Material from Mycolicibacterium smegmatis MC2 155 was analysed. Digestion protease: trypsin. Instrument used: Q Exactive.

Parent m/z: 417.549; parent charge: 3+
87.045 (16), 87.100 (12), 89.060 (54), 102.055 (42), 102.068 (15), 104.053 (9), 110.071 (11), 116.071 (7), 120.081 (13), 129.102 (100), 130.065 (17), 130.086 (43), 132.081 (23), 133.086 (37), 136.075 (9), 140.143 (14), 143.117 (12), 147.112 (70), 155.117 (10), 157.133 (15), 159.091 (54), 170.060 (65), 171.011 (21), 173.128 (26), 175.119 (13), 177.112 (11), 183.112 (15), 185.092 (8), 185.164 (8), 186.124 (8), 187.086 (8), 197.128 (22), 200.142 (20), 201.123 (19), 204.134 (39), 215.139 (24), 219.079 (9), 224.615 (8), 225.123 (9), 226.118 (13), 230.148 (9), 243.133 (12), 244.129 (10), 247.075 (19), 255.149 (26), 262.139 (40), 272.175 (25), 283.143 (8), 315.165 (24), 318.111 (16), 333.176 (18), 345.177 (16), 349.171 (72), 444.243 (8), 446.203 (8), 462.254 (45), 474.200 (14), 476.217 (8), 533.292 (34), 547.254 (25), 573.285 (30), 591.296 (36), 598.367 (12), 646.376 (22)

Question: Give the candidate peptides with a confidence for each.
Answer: TKDMALELSDK 99%

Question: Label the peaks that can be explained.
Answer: y1 147.112, y2 262.139, y3 349.171, y4 462.254, y5 591.296, b2 230.148, b3 345.177, b4 476.217, b5 547.254, y1-H2O 129.102, y1-NH3 130.086, y2-H2O 244.129, y4-H2O 444.243, y5-H2O 573.285, internal DMA 318.111, internal KDMA 446.203, Imm-E 102.055, Imm-M 104.053